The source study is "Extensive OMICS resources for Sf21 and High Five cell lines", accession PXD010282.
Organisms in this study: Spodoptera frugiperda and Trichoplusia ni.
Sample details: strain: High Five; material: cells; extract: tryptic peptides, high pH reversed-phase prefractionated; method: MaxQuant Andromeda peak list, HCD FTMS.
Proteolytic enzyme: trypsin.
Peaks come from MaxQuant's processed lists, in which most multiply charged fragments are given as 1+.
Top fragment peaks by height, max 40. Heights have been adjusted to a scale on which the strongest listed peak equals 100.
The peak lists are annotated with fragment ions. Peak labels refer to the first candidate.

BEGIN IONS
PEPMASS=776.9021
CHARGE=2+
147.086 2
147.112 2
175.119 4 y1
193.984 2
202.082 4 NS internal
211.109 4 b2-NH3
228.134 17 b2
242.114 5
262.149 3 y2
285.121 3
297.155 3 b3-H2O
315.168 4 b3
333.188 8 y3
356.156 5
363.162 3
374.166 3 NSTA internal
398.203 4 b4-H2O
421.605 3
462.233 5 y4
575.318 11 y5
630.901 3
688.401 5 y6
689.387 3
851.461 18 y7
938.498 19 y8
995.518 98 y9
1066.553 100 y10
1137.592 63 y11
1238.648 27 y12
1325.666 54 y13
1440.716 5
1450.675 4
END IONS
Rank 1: INSTAAGSYLLEASR
Confidence: very high, 99%
Other possibilities: nothing close
Formula: C66H109N19O24
Theoretical neutral mass: 1551.7893 Da
Share of listed intensity explained: 92%
Backbone bonds with an ion: 13 of 14
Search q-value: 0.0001
From protein: Vacuolar protein sorting-associated protein 16 homolog (LOC113505783, A0A7E5WW71)
Location: 332-346
Organism: Trichoplusia ni
Measured neutral mass: 1551.790 Da
Order not fixed by the main ion series: I1-N2